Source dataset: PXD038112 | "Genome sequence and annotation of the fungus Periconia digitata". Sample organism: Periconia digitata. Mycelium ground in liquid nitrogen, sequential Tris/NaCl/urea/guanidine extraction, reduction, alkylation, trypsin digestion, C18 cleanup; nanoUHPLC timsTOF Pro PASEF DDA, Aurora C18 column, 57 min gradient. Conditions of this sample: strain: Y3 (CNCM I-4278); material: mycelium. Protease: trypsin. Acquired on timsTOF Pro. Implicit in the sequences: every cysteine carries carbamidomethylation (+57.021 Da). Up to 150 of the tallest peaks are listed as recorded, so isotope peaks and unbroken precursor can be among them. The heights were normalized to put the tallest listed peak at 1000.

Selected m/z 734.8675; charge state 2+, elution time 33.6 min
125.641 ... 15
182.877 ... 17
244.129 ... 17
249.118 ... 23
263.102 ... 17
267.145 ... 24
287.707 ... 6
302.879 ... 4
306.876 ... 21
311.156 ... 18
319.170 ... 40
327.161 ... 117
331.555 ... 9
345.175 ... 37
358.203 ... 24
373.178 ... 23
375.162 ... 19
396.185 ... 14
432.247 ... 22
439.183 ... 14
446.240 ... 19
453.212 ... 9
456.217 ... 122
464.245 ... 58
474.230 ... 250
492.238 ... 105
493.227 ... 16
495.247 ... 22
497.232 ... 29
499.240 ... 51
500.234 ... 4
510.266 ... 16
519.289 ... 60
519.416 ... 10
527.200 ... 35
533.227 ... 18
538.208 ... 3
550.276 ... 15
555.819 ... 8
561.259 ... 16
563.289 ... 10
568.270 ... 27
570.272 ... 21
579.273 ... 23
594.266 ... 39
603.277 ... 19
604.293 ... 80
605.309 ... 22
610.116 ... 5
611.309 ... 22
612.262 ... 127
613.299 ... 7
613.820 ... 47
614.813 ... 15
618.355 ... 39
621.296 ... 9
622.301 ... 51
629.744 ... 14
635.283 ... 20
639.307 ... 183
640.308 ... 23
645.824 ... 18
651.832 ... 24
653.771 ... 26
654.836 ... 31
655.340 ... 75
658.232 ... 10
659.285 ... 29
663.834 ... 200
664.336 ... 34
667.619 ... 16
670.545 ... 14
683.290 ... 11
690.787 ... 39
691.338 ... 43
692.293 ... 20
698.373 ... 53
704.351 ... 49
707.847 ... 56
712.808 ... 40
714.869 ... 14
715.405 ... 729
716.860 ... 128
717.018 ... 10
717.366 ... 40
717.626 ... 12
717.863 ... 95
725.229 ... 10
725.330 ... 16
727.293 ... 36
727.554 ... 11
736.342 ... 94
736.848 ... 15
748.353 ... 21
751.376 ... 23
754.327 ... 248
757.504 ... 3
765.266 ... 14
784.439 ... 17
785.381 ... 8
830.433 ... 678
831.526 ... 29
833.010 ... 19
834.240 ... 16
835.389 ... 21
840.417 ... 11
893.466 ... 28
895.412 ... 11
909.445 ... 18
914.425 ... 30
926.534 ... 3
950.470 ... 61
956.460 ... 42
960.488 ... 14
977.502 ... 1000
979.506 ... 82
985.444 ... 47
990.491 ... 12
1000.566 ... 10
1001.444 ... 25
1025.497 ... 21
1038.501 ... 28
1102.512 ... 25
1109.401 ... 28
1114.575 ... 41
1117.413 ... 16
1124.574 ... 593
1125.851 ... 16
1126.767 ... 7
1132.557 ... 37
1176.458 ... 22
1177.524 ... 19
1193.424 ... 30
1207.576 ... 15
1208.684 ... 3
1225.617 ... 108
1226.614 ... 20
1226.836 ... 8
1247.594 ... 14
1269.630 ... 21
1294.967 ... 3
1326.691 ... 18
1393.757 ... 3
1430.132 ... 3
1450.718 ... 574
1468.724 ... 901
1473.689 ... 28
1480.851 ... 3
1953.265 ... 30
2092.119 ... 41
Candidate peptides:
* AATTFFDPVSIGSR [99%]
Formula: C66H101N17O21
Calculated monoisotopic mass: 1467.7358 Da
Error: -10.4 ppm
Share of listed intensity explained: 52%
Backbone bonds with an ion: 11 of 13
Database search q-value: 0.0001
Measured neutral mass: 1467.720 Da
Specificity: one end was not made by the enzyme
Marked peaks: 319.17 y(3), 432.25 y(4), 519.29 y(5), 618.36 y(6), 715.41 y(7), 358.20 y(7)²⁺, 830.43 y(8), 977.50 y(9), 1124.57 y(10), 1225.62 y(11), 1326.69 y(12), 663.83 y(12)²⁺, 244.13 b(3), 345.18 b(4), 492.24 b(5), 639.31 b(6), 754.33 b(7), 950.47 b(9), 1207.58 b(12), 698.37 y(7)-NH3, 960.49 y(9)-NH3, 654.84 y(12)-H2O²⁺, 327.16 b(4)-H2O, 474.23 b(5)-H2O, 621.30 b(6)-H2O, 1132.56 b(11)-H2O, 464.25 a(5), 263.10 FD internal, 640.31 b(6) isotope, 664.34 y(12)²⁺ isotope, 1226.61 y(11) isotope